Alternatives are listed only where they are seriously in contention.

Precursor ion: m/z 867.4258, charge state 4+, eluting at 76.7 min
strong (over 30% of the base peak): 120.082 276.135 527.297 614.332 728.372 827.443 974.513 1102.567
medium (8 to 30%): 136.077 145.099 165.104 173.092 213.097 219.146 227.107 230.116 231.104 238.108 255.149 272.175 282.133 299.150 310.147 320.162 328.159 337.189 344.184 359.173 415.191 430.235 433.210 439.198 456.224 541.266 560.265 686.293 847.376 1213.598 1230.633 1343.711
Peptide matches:
  TAFQPTFSPETQTELSQTELQGAFVNSPSAPR: probable
Modified residues: none
Molecular formula: C152H232N40O53
Precursor mass error: +1.5 ppm
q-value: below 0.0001
Protein match: Thiamine biosynthesis multifunctional protein ThiED (theD, Q8NQH1)
Neutral mass: 3465.674 Da
Order not shown by the fragments: T1-A2, Q4-E19, G22-A23, P28-A30, P31-R32
Annotated peaks:
mz,ion
120.082,immonium F
728.372,y7
1102.567,y11
827.443,y8
974.513,y9
527.297,y5
276.135,internal-FQ
614.332,y6
173.092,b2
272.175,y2
255.149,y2-NH3
1230.633,y12
344.184,internal-TEL
320.162,b3
1343.711,y13
299.150,y6-NH3++
433.210,internal-PTFS
230.116,internal-TQ
145.099,a2
1213.598,y12-NH3
430.235,internal-LSQT

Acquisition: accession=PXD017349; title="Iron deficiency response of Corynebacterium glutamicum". Taxonomy: Corynebacterium glutamicum ATCC 13032. Sample conditions: strain: ATCC 13032; genotype: wild type; material: cells; medium: glucose minimal medium; time: late exponential phase; treatment: regular iron; dose: 36 µM iron. Protein digestion was performed with trypsin. Spectra from TripleTOF 6600.